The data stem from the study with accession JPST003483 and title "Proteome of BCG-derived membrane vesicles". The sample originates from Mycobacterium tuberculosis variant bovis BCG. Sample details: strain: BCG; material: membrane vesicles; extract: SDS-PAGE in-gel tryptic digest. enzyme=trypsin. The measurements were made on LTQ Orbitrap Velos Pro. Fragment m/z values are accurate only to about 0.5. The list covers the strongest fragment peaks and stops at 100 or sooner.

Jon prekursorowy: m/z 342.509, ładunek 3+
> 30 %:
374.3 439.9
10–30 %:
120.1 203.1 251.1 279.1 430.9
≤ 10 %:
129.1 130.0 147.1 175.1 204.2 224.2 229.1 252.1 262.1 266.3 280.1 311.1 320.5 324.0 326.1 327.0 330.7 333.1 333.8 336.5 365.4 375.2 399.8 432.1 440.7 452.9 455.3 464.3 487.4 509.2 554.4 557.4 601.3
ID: FMTDRLDK 99%
PTMs: none | Matched intensity: 76% | Backbone bonds with an ion: 5 of 7 | Observed mass: 1024.505 Da
Annotated peaks:
y4(2+): 266.3
y5(2+): 324.0
y6(2+): 374.3
y7(2+): 439.9
b2: 279.1
b5(2+): 326.1
y7-H2O(2+): 430.9
a2: 251.1
Imm-F: 120.1